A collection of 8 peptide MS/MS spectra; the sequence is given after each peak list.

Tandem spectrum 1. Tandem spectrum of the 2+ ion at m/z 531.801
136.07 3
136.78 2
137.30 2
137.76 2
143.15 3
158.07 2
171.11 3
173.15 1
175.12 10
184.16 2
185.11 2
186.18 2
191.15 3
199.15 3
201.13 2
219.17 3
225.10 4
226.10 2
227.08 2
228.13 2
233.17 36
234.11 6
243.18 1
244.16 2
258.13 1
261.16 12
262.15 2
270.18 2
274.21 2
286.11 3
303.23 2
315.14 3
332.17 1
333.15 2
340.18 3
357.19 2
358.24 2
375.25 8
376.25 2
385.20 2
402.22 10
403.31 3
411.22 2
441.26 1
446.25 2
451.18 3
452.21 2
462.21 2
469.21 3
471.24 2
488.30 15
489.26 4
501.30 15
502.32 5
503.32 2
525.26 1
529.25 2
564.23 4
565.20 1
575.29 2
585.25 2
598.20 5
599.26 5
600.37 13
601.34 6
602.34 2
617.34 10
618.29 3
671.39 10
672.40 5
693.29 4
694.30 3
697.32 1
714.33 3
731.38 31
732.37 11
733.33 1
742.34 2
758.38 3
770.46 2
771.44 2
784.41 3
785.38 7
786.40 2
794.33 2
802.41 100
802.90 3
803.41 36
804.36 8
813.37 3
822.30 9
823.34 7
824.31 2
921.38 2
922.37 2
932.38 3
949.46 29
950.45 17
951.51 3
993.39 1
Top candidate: IFANELTVR, 99%
Assigned peaks: 802.41 is y_7, 233.17 is a_2, 731.38 is y_6, 949.46 is y_8, 950.45 is y_8 iso1, 488.30 is y_4, 600.37 is y_5-NH3, 261.16 is b_2, 732.37 is y_6 iso1, 671.39 is b_6-NH3, 175.12 is y_1, 617.34 is y_5, 402.22 is y_7++, 375.25 is y_3, 785.38 is y_7-NH3, 601.34 is y_5-NH3 iso1, 672.40 is b_6-NH3 iso1, 599.26 is y_5-H2O, 489.26 is y_4 iso1, 714.33 is y_6-NH3, 618.29 is y_5 iso1, 784.41 is y_7-H2O, 786.40 is y_7-NH3 iso1, 158.07 is y_1-NH3, 274.21 is y_2, 376.25 is y_3 iso1

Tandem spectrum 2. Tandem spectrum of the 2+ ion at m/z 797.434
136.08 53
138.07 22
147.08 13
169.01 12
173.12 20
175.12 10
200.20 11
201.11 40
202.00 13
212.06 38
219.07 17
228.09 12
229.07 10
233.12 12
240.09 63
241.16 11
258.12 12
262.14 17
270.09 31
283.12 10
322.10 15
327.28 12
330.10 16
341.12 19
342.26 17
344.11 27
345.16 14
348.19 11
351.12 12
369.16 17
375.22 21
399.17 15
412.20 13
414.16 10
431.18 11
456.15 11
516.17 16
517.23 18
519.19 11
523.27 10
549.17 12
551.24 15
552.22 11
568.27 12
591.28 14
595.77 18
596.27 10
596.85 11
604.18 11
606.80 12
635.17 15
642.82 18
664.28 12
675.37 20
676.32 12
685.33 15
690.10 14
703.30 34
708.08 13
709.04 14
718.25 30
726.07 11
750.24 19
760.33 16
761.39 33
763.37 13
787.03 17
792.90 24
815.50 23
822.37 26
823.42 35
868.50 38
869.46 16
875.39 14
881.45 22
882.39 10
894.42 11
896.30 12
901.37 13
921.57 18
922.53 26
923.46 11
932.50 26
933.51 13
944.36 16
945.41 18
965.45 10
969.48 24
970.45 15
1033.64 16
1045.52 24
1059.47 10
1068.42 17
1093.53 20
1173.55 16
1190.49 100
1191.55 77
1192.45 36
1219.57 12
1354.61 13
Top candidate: SLVNHVNNLLDLDK, 90%
Assigned peaks: 201.11 is b_2, 375.22 is y_3, 173.12 is a_2, 262.14 is y_2, 944.36 is y_8, 551.24 is b_5, 147.08 is y_1, 1219.57 is b_11, 523.27 is a_5, 414.16 is b_4

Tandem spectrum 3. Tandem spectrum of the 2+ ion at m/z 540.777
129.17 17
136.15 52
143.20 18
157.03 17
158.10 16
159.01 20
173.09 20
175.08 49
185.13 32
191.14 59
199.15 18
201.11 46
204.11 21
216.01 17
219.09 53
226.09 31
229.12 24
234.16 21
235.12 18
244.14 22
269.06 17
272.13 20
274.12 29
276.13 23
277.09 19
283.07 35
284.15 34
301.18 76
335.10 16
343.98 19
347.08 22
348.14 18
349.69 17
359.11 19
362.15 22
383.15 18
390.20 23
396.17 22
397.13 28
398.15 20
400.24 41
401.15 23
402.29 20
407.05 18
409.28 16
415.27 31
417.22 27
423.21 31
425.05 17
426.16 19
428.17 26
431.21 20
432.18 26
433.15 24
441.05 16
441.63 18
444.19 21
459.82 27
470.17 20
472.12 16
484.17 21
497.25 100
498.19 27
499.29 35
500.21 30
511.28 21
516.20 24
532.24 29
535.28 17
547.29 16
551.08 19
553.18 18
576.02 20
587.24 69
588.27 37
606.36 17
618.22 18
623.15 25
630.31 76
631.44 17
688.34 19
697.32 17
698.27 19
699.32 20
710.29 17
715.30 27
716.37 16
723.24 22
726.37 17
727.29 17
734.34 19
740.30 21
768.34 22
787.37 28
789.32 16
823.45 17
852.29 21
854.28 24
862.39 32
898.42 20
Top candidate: AFFQATNPGK, 99%
Assigned peaks: 301.18 is y_3, 587.24 is y_6, 191.14 is a_2, 219.09 is b_2, 201.11 is b_2-H2O, 283.07 is y_3-H2O, 862.39 is y_8, 415.27 is y_4, 715.30 is y_7, 516.20 is y_5, 204.11 is y_2, 697.32 is y_7-H2O, 547.29 is b_5-H2O, 716.37 is y_7 iso1

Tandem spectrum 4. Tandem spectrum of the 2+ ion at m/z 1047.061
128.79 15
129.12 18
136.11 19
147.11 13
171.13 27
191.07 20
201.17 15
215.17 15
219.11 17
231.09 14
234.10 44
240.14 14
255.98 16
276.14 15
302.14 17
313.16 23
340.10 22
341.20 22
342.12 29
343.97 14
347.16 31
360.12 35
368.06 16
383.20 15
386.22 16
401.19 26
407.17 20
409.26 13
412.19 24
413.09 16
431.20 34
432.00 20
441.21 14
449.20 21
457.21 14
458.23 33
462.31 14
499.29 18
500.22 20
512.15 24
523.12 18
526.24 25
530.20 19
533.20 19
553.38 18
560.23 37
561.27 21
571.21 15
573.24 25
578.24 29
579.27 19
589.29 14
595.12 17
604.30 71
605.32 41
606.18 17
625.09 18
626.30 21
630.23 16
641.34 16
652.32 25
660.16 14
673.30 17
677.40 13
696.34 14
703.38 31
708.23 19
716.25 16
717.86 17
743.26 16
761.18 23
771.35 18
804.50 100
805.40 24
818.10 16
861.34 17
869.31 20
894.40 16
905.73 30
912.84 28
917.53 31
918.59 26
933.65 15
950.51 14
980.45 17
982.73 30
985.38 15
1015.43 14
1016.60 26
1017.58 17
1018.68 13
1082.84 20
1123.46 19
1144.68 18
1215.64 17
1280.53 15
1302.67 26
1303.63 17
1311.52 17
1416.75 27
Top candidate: AFTEEVNSAQVITVGSIISK, 99%
Assigned peaks: 804.50 is y_8, 604.30 is y_6, 234.10 is y_2, 560.23 is b_5-H2O, 431.20 is b_4-H2O, 917.53 is y_9, 347.16 is y_3, 703.38 is y_7, 578.24 is b_5, 1416.75 is y_14, 1016.60 is y_10, 1302.67 is y_13, 805.40 is y_8 iso1, 449.20 is b_4, 191.07 is a_2, 1144.68 is y_11, 219.11 is b_2, 1303.63 is y_13 iso1, 861.34 is b_8-NH3, 1017.58 is y_10 iso1, 302.14 is b_3-H2O, 1215.64 is y_12, 147.11 is y_1, 677.40 is b_6

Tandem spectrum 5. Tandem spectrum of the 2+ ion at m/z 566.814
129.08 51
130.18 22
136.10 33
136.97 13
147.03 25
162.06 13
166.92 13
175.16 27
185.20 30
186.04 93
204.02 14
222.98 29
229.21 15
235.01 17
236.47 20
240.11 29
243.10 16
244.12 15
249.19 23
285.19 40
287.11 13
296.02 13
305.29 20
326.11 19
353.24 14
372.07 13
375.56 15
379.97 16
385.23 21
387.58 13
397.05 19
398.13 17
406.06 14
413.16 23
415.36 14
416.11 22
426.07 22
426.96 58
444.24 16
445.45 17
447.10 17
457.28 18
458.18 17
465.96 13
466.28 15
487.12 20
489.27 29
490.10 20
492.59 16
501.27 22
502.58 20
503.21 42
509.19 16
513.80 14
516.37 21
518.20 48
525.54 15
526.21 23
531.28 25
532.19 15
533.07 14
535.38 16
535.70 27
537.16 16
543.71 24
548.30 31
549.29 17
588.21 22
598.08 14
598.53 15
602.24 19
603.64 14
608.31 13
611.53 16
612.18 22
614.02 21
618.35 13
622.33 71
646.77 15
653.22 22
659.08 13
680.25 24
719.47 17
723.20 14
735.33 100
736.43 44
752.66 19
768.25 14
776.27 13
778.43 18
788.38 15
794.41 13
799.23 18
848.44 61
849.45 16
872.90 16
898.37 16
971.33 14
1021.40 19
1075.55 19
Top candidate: ANVILSTETGK, 99%
Assigned peaks: 735.33 is y_7, 186.04 is b_2, 622.33 is y_6, 848.44 is y_8, 129.08 is y_1-H2O, 518.20 is y_5-NH3, 736.43 is y_7 iso1, 285.19 is b_3, 147.03 is y_1, 531.28 is y_10++, 305.29 is y_3, 535.38 is y_5, 849.45 is y_8 iso1, 204.02 is y_2, 287.11 is y_3-H2O

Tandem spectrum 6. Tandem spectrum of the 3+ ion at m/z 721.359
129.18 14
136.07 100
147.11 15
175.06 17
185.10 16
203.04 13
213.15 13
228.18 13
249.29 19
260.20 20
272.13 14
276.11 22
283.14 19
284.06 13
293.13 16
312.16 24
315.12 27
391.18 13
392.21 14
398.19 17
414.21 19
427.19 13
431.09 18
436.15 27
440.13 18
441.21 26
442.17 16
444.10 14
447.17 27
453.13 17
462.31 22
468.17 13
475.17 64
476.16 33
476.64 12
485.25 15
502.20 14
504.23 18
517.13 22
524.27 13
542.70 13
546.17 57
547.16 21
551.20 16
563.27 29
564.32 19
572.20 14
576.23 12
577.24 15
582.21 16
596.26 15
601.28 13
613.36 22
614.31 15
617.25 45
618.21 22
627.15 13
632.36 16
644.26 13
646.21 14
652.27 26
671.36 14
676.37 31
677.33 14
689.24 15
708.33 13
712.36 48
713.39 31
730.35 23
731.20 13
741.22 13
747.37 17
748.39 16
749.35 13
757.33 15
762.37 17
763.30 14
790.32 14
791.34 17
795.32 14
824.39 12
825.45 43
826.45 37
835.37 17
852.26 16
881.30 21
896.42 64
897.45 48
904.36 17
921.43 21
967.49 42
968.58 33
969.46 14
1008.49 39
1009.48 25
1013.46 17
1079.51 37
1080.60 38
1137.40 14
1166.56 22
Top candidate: FQTFGC(+57.02)ASAIASSSALTAMLK, 99%
Assigned peaks: 1008.49 is y_10 or b_20++, 1079.51 is y_11, 676.37 is y_6, 563.27 is y_5, 276.11 is b_2, 462.31 is y_4, 881.30 is b_8-H2O, 921.43 is y_9, 260.20 is y_2, 747.37 is y_7, 791.34 is y_16++ or b_16-H2O++, 632.36 is y_13++, 147.11 is y_1, 677.33 is y_6 iso1, 795.32 is b_7-NH3, 708.33 is b_14++, 524.27 is b_4, 391.18 is y_3, 741.22 is b_6

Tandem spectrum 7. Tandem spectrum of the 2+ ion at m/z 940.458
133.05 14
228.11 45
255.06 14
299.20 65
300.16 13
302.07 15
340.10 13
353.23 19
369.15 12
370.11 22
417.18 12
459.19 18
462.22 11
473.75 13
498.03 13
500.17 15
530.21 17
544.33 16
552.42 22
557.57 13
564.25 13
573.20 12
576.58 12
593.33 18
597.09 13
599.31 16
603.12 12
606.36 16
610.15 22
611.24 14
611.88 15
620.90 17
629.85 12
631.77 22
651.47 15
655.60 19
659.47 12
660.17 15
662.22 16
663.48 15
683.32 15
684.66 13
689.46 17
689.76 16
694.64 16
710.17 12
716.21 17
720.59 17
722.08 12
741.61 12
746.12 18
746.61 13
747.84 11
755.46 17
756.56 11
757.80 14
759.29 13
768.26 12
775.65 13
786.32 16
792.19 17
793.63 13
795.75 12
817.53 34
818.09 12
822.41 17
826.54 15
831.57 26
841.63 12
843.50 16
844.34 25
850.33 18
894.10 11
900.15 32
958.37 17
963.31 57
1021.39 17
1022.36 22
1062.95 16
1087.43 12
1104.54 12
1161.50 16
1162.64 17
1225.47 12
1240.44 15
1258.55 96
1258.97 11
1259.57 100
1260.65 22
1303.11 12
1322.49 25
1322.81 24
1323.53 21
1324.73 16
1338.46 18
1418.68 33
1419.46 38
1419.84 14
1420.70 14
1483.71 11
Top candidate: INAVC(+57.02)PGFIQTDM(+15.99)IER, 90%
Assigned peaks: 299.20 is b_3, 228.11 is b_2, 1322.49 is y_11, 530.21 is a_5, 1021.39 is y_8, 564.25 is y_4, 1225.47 is y_10, 417.18 is y_3

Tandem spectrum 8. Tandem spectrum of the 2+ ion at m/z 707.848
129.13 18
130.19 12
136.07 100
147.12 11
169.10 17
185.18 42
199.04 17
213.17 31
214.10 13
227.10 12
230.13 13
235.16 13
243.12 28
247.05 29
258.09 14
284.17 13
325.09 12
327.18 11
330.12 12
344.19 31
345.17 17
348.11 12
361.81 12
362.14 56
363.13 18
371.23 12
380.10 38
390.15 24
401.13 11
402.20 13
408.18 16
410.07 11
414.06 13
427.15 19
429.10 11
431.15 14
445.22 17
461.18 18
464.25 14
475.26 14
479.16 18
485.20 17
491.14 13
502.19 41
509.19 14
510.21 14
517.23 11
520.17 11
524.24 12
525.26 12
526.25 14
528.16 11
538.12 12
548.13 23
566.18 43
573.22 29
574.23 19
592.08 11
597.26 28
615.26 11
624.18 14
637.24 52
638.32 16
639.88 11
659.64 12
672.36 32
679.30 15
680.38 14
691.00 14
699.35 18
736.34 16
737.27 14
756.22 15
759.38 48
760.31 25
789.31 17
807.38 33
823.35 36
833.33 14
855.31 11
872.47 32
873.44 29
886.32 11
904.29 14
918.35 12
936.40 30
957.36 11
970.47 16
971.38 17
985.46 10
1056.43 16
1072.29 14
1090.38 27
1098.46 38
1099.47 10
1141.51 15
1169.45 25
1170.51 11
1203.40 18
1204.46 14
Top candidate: DTYVLSVAGTNM(+15.99)K, 99%
Assigned peaks: 136.07 is imm Y, 362.14 is b_3-H2O, 637.24 is y_6, 566.18 is y_5, 380.10 is b_3, 823.35 is y_8, 936.40 is y_9, 390.15 is y_3-H2O, 479.16 is b_4, 461.18 is b_4-H2O, 363.13 is b_3-H2O iso1, 199.04 is b_2-H2O, 638.32 is y_6 iso1, 408.18 is y_3, 736.34 is y_7, 679.30 is b_6, 509.19 is y_4, 491.14 is y_4-H2O, 147.12 is y_1

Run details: The material is from Trichodesmium erythraeum IMS101. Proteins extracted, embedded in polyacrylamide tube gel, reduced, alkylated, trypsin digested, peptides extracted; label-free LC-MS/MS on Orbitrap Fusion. Experimental condition: strain: IMS101. Digestion protease: trypsin. Instrument for these spectra: Orbitrap Fusion. Fragment tolerance: 0.5 m/z.